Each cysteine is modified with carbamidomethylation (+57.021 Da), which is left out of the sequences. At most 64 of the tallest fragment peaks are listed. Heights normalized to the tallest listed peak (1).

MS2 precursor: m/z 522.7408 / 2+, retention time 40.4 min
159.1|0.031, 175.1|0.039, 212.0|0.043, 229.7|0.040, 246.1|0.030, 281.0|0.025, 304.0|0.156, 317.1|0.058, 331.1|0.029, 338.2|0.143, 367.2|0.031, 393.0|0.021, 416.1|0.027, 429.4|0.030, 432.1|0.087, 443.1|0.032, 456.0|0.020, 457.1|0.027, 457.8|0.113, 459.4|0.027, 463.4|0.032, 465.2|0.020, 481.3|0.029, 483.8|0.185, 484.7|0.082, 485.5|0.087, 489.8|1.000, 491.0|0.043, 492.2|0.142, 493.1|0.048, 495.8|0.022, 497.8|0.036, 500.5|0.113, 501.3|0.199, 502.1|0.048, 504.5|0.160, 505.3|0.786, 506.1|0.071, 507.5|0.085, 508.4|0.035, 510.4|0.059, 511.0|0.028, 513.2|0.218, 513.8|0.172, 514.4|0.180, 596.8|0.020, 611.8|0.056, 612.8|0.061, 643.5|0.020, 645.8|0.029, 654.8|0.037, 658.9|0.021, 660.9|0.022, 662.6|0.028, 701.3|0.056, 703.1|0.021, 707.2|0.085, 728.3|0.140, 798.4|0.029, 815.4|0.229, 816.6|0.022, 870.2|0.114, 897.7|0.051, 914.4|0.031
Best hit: [Carbamyl]-SVSDQFYR
Match probability: 90%
PTMs: carbamylation on the N-terminus
Formula: C45H65N13O16
Theoretical neutral mass: 1043.4672 Da
Precursor error: -0.2 ppm
Intensity explained: 22%
Cleavages seen: 6 of 7
Protein match: Eukaryotic translation initiation factor 5 (Eif5, P59325)
Position in protein: 8-15
Taxon: Mus musculus
Order not fixed by the main ion series: Q5-F6
Ion assignments:
175.1,y1
338.2,y2
728.3,y5
815.4,y6
914.4,y7
457.8,y7++
317.1,b3
432.1,b4
707.2,b6
870.2,b7
798.4,y6-NH3
212.0,b2-H2O
513.8,precursor-H2O++
816.6,y6 isotope

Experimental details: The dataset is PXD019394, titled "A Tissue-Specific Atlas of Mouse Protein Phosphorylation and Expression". Sample: Mus musculus. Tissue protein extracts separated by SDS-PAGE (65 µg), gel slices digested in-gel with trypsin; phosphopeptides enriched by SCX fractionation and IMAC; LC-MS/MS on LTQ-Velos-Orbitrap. Recorded for this sample: run type: fraction series; material: testis; extract: phosphopeptides, SCX-IMAC enrichment; fraction: 3. Proteolytic enzyme: trypsin. Precursor fragmentation: CID. MS2 resolution: low (0.5 m/z tolerance).